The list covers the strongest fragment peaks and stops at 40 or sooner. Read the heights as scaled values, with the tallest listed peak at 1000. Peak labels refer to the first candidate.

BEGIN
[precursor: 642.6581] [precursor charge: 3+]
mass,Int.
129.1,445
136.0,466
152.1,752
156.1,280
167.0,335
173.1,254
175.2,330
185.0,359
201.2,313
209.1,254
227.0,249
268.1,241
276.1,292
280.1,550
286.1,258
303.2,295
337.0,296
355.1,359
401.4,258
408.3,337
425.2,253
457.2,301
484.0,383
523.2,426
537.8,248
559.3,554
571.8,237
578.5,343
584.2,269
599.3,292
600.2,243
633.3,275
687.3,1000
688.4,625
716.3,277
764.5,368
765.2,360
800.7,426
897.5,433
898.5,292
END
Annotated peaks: none made
Suggested sequence: unknown
Observed mass: 1924.952 Da

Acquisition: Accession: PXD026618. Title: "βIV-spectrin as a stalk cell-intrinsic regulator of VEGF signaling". Organism of origin: Mus musculus. Sample details: material: endothelial cells; extract: phosphopeptide enrichment, TiO2. Tandem mass spectra were obtained on Orbitrap Fusion Lumos. Fragment m/z values are accurate only to about 0.5.